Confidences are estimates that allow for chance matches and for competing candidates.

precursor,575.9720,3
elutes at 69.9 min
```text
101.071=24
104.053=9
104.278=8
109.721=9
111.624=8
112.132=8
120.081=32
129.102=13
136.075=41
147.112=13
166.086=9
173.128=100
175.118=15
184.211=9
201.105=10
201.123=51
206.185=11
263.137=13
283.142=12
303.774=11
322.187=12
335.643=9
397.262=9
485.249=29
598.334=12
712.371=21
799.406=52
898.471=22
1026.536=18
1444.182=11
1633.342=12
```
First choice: TVLGPMTQVSNIYFR - 99%
Molecular formula: C78H124N20O22S; Error: +1.3 ppm; Backbone bonds with an ion: 9 of 14; Observed mass: 1724.894 Da; Residues the ladder does not order: T1-V2, L3-T7
Peak assignments: 173.13 [a2] | 799.41 [y6] | 201.12 [b2] | 136.08 [imm Y] | 120.08 [imm F] | 485.25 [y3] | 101.07 [imm Q] | 898.47 [y7] | 712.37 [y5] | 1026.54 [y8] | 175.12 [y1] | 598.33 [y4] | 322.19 [y2] | 104.05 [imm M]

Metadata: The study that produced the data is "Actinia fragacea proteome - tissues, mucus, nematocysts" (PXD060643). The sample is from Actinia fragacea. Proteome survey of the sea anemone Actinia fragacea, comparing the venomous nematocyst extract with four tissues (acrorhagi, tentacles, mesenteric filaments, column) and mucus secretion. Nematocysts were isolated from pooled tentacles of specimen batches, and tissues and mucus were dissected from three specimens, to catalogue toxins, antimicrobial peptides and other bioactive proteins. The enzyme used for digestion was trypsin. Analysis was carried out on Q Exactive HF.